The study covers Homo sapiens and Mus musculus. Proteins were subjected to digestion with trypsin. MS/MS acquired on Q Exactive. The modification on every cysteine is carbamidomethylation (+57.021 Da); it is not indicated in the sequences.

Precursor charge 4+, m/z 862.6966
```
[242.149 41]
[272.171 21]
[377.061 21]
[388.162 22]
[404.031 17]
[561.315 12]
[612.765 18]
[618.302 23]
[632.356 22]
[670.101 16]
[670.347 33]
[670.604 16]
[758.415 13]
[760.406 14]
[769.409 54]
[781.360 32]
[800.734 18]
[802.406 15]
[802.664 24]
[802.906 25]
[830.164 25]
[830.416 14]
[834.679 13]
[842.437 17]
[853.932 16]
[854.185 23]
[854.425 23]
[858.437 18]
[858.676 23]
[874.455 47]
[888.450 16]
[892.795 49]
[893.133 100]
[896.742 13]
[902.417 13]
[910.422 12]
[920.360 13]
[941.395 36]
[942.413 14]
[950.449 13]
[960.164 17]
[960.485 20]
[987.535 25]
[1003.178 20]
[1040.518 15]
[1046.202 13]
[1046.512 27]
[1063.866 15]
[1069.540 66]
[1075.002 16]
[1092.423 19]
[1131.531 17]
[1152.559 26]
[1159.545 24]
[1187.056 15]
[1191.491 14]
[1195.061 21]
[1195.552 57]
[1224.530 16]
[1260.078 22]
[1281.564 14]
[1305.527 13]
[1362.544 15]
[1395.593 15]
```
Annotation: 561.315 is y4, 632.356 is y5, 760.406 is y6, 874.455 is y7, 987.535 is y8, 960.164 is y24+++, 1003.178 is y25+++, 1069.540 is y27+++, 802.406 is y27++++, 242.149 is b2, 888.450 is b15++, 858.437 is p-NH3++++, 802.664 is y27++++ iso1
Putative peptide: LQAQEEQHQEVQKAKEADIEKLNQALCLR
P(correct): 0.90
Other candidates: -
Modified residues: only the fixed ones | Monoisotopic mass: 3446.7576 Da | Precursor mass error: -0.1 ppm | Share of listed intensity explained: 23% | Cleavages seen: 9 of 28 | Neutral mass: 3446.757 Da